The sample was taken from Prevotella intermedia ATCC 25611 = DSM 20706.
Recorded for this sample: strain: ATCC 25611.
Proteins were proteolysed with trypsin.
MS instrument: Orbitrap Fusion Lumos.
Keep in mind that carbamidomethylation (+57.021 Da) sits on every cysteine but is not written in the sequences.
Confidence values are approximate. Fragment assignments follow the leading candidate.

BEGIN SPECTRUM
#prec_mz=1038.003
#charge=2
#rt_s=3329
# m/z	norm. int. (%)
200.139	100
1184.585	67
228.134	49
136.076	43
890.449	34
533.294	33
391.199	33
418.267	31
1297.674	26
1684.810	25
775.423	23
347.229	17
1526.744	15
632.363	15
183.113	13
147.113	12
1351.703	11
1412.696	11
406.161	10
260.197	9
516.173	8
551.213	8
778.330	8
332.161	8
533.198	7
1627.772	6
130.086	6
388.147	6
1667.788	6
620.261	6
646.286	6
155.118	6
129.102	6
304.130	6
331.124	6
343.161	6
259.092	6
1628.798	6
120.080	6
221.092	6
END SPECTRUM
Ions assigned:
| m/z | ion |
|---|---|
| 147.113 | y1 |
| 260.197 | y2 |
| 347.229 | y3 |
| 418.267 | y4 |
| 533.294 | y5 |
| 632.363 | y6 |
| 775.423 | y7 |
| 890.449 | y8 |
| 1184.585 | y10 |
| 1297.674 | y11 |
| 1412.696 | y12 |
| 1526.744 | y13 |
| 1684.810 | y15 |
| 228.134 | b2 |
| 391.199 | b3 |
| 778.330 | b7 |
| 129.102 | y1-H2O |
| 130.086 | y1-NH3 |
| 1667.788 | y15-NH3 |
| 646.286 | b6-NH3 |
| 200.139 | a2 |
| 221.092 | int YG |
| 259.092 | int DE(+14.02) |
| 331.124 | int TND |
| 343.161 | int NDL |
| 388.147 | int GTND |
| 406.161 | int FDE(+14.02) |
| 120.080 | F immonium |
| 136.076 | Y immonium |
Sequence: NLYGTNDLFFDE(+14.02)VDASIK
Estimated confidence: fairly confident
Alternative assignments: -
Modifications: methylation on E12; Share of listed intensity explained: 88%; Cleavages seen: 14 of 17; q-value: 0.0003; Precursor neutral mass: 2073.991 Da; Order not shown by the fragments: N1-L2, G4-T5